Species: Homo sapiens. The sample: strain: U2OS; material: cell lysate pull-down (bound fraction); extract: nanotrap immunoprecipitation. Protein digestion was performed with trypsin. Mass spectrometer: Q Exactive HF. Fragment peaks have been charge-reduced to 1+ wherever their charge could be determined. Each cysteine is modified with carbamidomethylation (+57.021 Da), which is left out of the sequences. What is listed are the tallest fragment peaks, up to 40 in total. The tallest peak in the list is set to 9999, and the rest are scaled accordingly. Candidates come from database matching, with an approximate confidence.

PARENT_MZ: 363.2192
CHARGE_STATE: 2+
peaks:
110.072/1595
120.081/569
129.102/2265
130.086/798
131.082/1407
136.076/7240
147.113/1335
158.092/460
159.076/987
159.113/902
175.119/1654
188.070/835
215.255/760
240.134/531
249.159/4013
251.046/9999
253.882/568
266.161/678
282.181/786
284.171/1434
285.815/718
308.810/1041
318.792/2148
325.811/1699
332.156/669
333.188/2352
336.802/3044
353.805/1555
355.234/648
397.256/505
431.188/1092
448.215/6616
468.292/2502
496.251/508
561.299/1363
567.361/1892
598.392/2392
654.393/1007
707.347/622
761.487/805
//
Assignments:
y1: 147.11
y2: 284.17
y3: 397.26
y4: 468.29
y5: 567.36
y6: 654.39
b2: 159.08
y1-H2O: 129.10
y1-NH3: 130.09
y2-H2O: 266.16
b3-H2O: 240.13
a2: 131.08
Imm-H: 110.07
ID: ASVALHK - almost certain
Precursor mass error: +0.9 ppm
Explained intensity: 24%
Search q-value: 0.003
Organism: Homo sapiens